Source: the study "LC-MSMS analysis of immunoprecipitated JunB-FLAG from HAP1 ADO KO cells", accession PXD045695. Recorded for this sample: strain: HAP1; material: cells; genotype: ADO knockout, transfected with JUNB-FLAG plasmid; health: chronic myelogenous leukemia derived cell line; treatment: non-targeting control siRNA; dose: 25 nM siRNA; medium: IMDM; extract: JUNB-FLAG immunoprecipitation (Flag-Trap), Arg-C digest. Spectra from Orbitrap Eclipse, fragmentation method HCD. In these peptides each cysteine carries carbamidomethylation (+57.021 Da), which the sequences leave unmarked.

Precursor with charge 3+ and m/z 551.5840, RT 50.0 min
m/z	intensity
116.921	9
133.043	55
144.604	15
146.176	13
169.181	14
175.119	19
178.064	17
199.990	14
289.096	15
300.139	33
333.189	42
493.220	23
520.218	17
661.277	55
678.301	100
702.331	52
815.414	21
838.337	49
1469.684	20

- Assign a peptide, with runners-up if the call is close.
  MPAMLTGLCQGCGTR
P(correct): 99%

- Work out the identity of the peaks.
  175.119 → y1
333.189 → y3
493.220 → y4
678.301 → y6
838.337 → y7
300.139 → b3
702.331 → b7
815.414 → b8
661.277 → y6-NH3
289.096 → int CQ
133.043 → immonium C(cam)